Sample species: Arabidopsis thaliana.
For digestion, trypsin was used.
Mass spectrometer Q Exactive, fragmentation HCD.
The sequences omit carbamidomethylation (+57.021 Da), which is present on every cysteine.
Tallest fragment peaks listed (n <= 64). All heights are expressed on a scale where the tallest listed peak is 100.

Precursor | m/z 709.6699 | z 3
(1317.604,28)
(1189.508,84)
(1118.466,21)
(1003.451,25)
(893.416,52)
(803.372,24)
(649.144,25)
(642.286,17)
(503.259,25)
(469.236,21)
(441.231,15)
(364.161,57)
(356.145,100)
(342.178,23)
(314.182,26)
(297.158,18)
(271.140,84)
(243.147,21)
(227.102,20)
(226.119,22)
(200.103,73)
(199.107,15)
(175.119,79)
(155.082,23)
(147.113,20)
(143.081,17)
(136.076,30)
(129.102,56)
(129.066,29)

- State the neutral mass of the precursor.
  Multiplying (m/z − 1.00728) by 3 gives a neutral mass of 2125.988 Da.

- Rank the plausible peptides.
    GAAAAPEEIKADAENGEAGEAR [confident]

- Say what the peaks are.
  int(PEE) at 356.145, b4 at 271.140, y12 at 1189.508, y1 at 175.119, b3 at 200.103, y17²⁺ at 893.416, b2 at 129.066, y13 at 1317.604, a5 at 314.182, y10 at 1003.451, y5 at 503.259, y8 at 803.372, b5 at 342.178, a4 at 243.147, y11 at 1118.466, int(PE) at 227.102, int(AA) at 143.081, int(PE-CO) at 199.107

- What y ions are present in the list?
  y1, y5, y8, y10, y11, y12, y13 and y17.

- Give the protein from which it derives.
  H/ACA ribonucleoprotein complex subunit 4 (CBF5, Q9LD90), residues 419 to 440 (not unique: other genes encoding it, 2).

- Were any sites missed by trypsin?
  1 in total, after K10.

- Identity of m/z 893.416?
  m/z 893.416 represents y17²⁺, namely the last 17 residues (PEEIKADAENGEAGEAR), charge 2+.